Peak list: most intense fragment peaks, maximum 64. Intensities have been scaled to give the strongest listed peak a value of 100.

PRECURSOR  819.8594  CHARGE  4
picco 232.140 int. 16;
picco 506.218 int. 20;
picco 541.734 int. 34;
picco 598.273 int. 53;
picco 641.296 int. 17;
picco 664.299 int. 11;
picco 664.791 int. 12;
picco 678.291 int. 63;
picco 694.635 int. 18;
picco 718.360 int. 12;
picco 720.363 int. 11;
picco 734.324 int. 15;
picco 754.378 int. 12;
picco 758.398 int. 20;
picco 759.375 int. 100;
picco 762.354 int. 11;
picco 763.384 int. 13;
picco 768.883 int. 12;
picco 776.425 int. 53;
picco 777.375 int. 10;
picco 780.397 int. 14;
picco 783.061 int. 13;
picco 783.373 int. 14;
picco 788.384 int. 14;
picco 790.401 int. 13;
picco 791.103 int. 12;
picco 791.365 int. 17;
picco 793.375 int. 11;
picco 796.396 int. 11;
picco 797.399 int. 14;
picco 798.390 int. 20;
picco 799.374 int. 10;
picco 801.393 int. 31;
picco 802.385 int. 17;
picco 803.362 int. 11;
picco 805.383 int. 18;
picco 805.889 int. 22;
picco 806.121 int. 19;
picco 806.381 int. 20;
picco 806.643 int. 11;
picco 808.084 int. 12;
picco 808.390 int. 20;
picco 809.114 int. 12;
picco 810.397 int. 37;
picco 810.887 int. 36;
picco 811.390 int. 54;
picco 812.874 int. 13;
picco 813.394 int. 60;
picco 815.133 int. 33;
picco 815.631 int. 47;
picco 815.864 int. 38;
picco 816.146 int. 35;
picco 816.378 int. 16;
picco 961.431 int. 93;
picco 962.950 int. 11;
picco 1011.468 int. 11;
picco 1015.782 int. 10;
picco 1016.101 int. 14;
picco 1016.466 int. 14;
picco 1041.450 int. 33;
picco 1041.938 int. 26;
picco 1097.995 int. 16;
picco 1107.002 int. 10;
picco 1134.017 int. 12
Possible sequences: {"DGRWHC[Carbamidomethyl]AQALC[Carbamidomethyl]PAEC[Carbamidomethyl]AVGGDGHYLTFDGR": "tentative"}
Peaks accounted for:
| m/z | ion |
|---|---|
| 232.14 | y2 |
| 812.87 | y15^2 |
| 961.43 | y18^2 |
| 641.30 | y18^3 |
| 1041.45 | y19^2 |
| 694.64 | y19^3 |
| 1098.00 | y20^2 |
| 791.10 | y28^4 |
| 506.22 | b8^2 |
| 541.73 | b9^2 |
| 598.27 | b10^2 |
| 678.29 | b11^2 |
| 762.35 | b13^2 |
| 1015.78 | b27^3 |

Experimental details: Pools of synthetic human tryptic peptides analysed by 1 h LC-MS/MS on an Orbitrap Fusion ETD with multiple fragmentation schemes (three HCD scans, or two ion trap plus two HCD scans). Recorded for this sample: run type: standard. Precursor fragmentation: HCD. Material: synthetic peptides.